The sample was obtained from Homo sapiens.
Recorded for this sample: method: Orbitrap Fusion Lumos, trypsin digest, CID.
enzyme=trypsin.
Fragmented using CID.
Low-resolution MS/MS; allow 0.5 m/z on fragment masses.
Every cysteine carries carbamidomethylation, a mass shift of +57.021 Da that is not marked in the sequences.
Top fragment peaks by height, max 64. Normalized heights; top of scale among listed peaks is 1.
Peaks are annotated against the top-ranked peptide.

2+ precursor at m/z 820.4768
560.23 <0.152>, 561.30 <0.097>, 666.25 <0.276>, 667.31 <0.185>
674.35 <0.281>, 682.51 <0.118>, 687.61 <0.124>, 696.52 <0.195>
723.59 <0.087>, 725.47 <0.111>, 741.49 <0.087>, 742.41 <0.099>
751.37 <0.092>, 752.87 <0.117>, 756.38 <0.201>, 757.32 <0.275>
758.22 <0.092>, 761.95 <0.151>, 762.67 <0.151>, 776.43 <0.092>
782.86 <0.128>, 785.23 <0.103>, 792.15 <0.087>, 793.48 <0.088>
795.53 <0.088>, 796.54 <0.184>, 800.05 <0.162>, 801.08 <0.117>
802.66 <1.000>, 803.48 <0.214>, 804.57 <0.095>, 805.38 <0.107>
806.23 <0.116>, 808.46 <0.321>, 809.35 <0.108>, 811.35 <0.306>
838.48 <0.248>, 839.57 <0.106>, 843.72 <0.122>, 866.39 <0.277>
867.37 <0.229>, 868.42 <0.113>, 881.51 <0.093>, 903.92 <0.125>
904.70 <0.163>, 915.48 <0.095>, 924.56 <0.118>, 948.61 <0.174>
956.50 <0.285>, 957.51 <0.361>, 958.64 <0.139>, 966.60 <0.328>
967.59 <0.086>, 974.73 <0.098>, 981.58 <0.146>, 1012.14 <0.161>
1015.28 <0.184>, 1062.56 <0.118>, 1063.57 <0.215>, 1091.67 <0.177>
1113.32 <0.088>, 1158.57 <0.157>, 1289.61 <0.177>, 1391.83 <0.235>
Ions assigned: 674.35 (y6), 802.66 (y7 +K), 915.48 (y8 +L), 1158.57 (y10 +QD), 725.47 (b7), 838.48 (b8 +L), 966.60 (b9 +K), 1063.57 (b10 +P), 1391.83 (b13 +NTI), 560.23 (y5-NH3), 948.61 (b9-H2O), 811.35 (prec-H2O++), 803.48 (y7 iso1), 839.57 (b8 iso1), 967.59 (b9 iso1)
What it could be:
* VVGLIQDLKPNTIMV (99%)
Modified residues: none; Chemical formula: C74H130N18O21S; Calculated monoisotopic mass: 1638.9379 Da; Explained intensity: 34%; Protein: Thyroxine-binding globulin (SERPINA7, P05543); Protein positions: 185-199; Precursor neutral mass: 1638.939 Da; Specificity: one end was not made by the enzyme